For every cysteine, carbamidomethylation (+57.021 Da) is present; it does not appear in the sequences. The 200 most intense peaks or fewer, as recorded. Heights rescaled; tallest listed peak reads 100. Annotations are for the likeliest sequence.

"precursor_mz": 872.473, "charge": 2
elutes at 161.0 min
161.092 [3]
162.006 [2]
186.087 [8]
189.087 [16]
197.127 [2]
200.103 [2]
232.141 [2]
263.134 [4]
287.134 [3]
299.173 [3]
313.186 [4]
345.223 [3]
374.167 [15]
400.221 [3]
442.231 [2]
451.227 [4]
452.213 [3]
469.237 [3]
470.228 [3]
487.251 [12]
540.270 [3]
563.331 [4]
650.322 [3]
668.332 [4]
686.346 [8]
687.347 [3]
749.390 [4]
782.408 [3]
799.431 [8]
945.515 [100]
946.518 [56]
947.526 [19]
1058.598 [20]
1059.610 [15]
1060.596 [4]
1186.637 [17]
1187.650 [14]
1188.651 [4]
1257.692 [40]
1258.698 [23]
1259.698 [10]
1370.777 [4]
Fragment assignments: 945.515 [y9+], 946.518 [y9+ isotope], 1257.692 [y12+], 1258.698 [y12+ isotope], 1058.598 [y10+], 947.526 [y9+ 2nd isotope], 189.087 [b2+], 1059.610 [y10+ isotope], 374.167 [b4+], 487.251 [b5+], 1259.698 [y12+ 2nd isotope], 186.087 [int(GQ)], 799.431 [b8+], 686.346 [b7+], 313.186 [int(QIA)], 563.331 [y5+], 1370.777 [y13+], 749.390 [y7+], 668.332 [b7-H2O+], 470.228 [b5-NH3+], 687.347 [b7+ isotope], 469.237 [b5-H2O+], 299.173 [int(GQI)], 161.092 [a2+], 782.408 [b8-NH3+], 287.134 [int(TGQ)], 400.221 [int(TGQI)], 345.223 [y3+], 232.141 [y2+], 200.103 [int(AQ)], 197.127 [int(PV)]
Proposed sequence: STGQIAQIPVGEAFLGR
Estimated probability: 99%
Chemical formula: C77H126N22O24
Calculated monoisotopic mass: 1742.9315 Da
Matched intensity: 87%
Protein: ATP synthase subunit alpha, chloroplastic (atpA, A0T0P4)
Order taken from the database: S1-T2, G3-Q4, A6-Q7, P9-V10, G11-E12, A13-F14, G16-R17

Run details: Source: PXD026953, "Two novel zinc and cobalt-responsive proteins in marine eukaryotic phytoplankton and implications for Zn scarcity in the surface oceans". Protease used: trypsin. The instrument was Q Exactive.